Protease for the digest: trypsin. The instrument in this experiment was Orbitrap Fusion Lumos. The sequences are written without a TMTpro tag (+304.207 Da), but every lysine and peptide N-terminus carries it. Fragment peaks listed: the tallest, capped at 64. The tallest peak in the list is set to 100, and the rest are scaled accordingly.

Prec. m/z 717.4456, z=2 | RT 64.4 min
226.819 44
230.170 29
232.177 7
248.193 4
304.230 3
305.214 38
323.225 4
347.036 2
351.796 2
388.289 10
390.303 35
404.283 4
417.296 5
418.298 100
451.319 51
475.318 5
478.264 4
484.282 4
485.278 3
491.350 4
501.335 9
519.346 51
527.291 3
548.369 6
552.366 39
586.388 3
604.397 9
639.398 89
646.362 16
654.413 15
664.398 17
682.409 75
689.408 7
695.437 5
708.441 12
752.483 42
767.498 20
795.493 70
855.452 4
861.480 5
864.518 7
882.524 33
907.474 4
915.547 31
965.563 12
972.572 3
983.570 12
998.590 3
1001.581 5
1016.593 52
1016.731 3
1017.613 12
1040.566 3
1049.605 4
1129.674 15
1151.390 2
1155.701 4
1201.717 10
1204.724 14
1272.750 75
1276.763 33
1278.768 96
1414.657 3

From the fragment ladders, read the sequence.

The precursor has m/z 717.4456 and charge 2+, which gives a neutral mass of 1432.877 Da.

y ladder, starting at 19.018 for water plus a proton, read from the C-terminus:
y1 451.319: +432.301 = K(+304.21)
y2 552.366: +101.047 = T
y3 639.398: +87.032 = S
y4 752.483: +113.085 = L/I
y5 915.547: +163.064 = Y
y6 1016.593: +101.046 = T
Spacing between the final y ion and MH+: 417.29 = L/I with the terminal +304.21

Here is the b series, read from the N-terminus and starting from a proton (1.007):
b1 418.298: +417.291 = L/I with the terminal +304.21
b2 519.346: +101.048 = T
b3 682.409: +163.063 = Y
b4 795.493: +113.084 = L/I
b5 882.524: +87.031 = S
b6 983.570: +101.046 = T
From: last b ion; to: whole peptide (MH+ - H2O); difference: 432.30 = K(+304.21)

The peptide in the match is LTYISTK, at 1432.879 Da by calculation. Telling L from I takes more than these masses.

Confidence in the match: very strong
Peak assignments:
- 305.21: tag ion
- 390.30: a1
- 418.30: b1
- 451.32: y1
- 491.35: a2
- 501.34: b2-H2O
- 519.35: b2
- 552.37: y2
- 639.40: y3
- 654.41: a3
- 664.40: b3-H2O
- 682.41: b3
- 708.44: prec-H2O 2+
- 752.48: y4
- 767.50: a4
- 795.49: b4
- 864.52: b5-H2O
- 882.52: b5
- 915.55: y5
- 965.56: b6-H2O
- 983.57: b6
- 998.59: y6-H2O
- 1016.59: y6